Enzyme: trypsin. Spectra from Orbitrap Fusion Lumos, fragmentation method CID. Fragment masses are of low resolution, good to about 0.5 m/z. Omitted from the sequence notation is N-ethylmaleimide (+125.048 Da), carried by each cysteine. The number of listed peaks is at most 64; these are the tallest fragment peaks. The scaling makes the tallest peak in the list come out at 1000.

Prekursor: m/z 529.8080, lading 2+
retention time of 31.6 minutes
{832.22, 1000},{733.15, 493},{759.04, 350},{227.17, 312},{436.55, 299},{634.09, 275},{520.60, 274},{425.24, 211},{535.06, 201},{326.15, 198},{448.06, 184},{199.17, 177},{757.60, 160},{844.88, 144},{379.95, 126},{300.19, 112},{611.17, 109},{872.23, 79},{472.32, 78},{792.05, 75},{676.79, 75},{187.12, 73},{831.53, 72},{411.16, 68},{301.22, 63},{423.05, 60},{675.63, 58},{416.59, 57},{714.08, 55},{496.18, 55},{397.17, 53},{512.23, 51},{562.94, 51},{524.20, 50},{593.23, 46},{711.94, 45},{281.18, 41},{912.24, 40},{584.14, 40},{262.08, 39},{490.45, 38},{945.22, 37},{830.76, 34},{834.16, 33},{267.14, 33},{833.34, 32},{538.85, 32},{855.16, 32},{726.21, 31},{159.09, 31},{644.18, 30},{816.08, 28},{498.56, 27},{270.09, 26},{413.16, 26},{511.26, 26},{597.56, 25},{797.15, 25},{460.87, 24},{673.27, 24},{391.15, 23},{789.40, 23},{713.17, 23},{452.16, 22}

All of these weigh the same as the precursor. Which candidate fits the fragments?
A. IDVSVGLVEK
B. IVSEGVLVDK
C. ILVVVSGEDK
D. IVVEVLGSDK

Candidate C, ILVVVSGEDK. How many b and y ions match? 4 for A, 7 for B, 16 for C and 4 for D.

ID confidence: 0.99
Ions assigned: [(199.17, "a2"), (227.17, "b2"), (262.08, "y2"), (326.15, "b3"), (391.15, "y3"), (397.17, "a4"), (425.24, "b4"), (448.06, "y4"), (520.60, "p-H2O++"), (524.20, "b5"), (535.06, "y5"), (593.23, "b6-H2O"), (611.17, "b6"), (634.09, "y6"), (733.15, "y7"), (832.22, "y8"), (833.34, "y8 iso1"), (912.24, "b9"), (945.22, "y9")]